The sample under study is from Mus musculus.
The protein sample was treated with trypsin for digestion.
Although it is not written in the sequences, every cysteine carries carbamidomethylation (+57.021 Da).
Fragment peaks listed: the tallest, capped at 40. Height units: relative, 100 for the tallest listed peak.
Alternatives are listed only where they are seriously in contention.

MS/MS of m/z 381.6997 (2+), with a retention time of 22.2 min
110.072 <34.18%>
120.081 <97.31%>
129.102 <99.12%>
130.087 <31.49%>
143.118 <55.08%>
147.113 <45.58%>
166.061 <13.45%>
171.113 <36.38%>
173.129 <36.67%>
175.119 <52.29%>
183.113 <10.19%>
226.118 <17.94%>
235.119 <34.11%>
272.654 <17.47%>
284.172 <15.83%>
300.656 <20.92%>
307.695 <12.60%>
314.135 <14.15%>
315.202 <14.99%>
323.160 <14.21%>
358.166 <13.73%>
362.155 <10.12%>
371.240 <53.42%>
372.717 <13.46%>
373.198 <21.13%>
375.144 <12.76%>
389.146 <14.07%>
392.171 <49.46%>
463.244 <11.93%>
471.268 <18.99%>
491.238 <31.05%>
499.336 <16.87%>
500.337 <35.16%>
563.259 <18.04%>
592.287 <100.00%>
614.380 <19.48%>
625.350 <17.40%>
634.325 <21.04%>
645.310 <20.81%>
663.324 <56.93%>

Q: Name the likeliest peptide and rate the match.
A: VATVCGR
How sure: 99%
Runners-up: none

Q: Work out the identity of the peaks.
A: 175.119: y(1), 392.171: y(3), 491.238: y(4), 592.287: y(5), 663.324: y(6), 171.113: b(2), 375.144: y(3)-NH3, 645.310: y(6)-H2O, 323.160: y(6)-H2O++, 143.118: a(2)

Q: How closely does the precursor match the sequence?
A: Error -0.7 ppm vs. calculated m/z 381.7000.

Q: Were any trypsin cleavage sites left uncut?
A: No, none.